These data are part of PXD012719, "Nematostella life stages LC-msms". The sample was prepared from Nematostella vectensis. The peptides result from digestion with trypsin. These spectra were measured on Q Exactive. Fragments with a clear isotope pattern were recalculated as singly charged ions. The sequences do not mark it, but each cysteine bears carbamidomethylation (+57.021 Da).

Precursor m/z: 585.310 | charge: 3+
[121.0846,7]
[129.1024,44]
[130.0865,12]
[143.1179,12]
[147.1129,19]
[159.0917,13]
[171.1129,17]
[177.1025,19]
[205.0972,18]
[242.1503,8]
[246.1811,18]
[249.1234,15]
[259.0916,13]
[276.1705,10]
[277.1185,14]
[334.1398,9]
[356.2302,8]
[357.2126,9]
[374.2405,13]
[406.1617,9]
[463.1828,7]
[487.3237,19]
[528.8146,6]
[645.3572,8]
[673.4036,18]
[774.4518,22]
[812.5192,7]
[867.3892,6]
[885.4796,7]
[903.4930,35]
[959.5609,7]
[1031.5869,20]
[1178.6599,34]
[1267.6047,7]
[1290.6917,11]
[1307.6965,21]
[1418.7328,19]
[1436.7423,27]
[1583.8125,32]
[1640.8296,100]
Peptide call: LGFEEFKETWLQVK (99%)
Modified residues: none | Bond coverage: 13 of 13 | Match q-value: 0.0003 | Protein: Uncharacterized protein (NEMVEDRAFT_v1g243450, A7S7W7) | Measured neutral mass: 1752.908 Da | Residues whose order the peaks leave open: none
Identified fragments: 129.10: y1-H2O, 130.09: y1-NH3, 143.12: a2, 147.11: y1, 159.09: immonium W, 171.11: b2, 177.10: int. GF-CO, 205.10: int. GF, 242.15: int. LQ, 246.18: y2, 249.12: int. FE-CO, 259.09: int. EE, 276.17: int. FK, 277.12: int. FE, 334.14: int. GFE, 356.23: y3-H2O, 357.21: y3-NH3, 374.24: y3, 406.16: int. FEE, 463.18: int. GFEE, 487.32: y4, 673.40: y5, 774.45: y6, 885.48: y7-H2O, 903.49: y7, 1031.59: y8, 1178.66: y9, 1267.60: b10, 1307.70: y10, 1418.73: y11-H2O, 1436.74: y11, 1583.81: y12, 1640.83: y13